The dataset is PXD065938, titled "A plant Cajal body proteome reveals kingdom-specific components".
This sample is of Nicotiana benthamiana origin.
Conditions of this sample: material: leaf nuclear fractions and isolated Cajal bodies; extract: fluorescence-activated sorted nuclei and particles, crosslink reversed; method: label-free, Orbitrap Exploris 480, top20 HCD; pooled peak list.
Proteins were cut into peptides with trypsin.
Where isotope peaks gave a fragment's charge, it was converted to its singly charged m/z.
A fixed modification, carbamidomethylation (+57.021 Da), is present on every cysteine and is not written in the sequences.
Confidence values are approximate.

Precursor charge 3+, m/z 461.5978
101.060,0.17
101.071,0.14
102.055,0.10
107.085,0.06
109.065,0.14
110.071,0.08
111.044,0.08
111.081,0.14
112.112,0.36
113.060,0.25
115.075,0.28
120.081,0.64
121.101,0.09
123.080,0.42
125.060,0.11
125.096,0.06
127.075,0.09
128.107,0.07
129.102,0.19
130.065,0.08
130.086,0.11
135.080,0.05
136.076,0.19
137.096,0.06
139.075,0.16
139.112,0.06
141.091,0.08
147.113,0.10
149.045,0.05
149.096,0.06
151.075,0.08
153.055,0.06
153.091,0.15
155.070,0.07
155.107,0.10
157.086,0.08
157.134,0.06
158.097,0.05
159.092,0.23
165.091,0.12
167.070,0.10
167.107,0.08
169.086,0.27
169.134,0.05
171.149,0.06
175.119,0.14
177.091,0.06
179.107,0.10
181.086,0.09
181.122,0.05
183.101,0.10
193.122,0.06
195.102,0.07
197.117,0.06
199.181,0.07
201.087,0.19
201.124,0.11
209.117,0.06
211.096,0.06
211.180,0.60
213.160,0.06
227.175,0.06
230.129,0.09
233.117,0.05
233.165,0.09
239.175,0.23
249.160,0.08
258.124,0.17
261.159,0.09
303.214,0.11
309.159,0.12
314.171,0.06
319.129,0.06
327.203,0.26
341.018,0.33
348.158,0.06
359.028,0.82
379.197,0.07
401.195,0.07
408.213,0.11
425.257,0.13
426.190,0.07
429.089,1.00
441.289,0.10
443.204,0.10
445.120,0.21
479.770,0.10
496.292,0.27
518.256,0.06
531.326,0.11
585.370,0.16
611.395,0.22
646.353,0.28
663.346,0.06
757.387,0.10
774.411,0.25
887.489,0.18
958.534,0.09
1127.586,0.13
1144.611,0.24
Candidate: (+26.02)-VLWAIQDLDRK
Conf.: favoured
Peak assignments:
imm Q	101.07
y1-H2O	129.10
y1-NH3	130.09
y1	147.11
imm W	159.09
a2	211.18
b2	239.18
y2	303.21
y6-NH3²⁺	379.20
b3	425.26
y8²⁺	479.77
b4	496.29
y4	531.33
y5	646.35
y6-NH3	757.39
y6	774.41
y7	887.49
y8	958.53
y9-NH3	1127.59
y9	1144.61